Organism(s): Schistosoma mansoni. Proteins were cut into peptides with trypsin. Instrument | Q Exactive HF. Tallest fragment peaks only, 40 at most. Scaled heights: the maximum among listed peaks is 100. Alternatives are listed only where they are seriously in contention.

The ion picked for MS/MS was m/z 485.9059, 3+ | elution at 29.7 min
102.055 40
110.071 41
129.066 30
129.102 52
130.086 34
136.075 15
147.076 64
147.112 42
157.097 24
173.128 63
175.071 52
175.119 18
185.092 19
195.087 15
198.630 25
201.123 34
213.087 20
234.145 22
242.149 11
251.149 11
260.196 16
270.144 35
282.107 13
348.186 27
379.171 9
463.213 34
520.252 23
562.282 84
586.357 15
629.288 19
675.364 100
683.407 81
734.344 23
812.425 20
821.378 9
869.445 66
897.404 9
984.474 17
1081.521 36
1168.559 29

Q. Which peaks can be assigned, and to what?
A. 147.11 -> y_1, 234.15 -> y_2, 348.19 -> y_3, 463.21 -> y_4, 562.28 -> y_5, 675.36 -> y_6, 812.43 -> y_7, 869.45 -> y_8, 984.47 -> y_9, 1081.52 -> y_10, 1168.56 -> y_11, 175.07 -> b_2, 129.10 -> y_1-H2O, 130.09 -> y_1-NH3, 270.14 -> b_3-H2O, 147.08 -> a_2, 157.10 -> int. SP-CO, 173.13 -> int. SI-CO, 185.09 -> int. SP, 195.09 -> int. GH, 201.12 -> int. SI, 213.09 -> int. PD, 251.15 -> int. HL, 520.25 -> int. PDGHL, 110.07 -> imm H

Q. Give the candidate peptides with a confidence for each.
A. SSISPDGHLVDNSK (prob. 99%)

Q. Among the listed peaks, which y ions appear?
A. y1, y2, y3, y4, y5, y6, y7, y8, y9, y10 and y11.

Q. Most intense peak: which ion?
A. m/z 675.364 is assigned as y_6, that is, the last 6 residues (LVDNSK), charge 1+.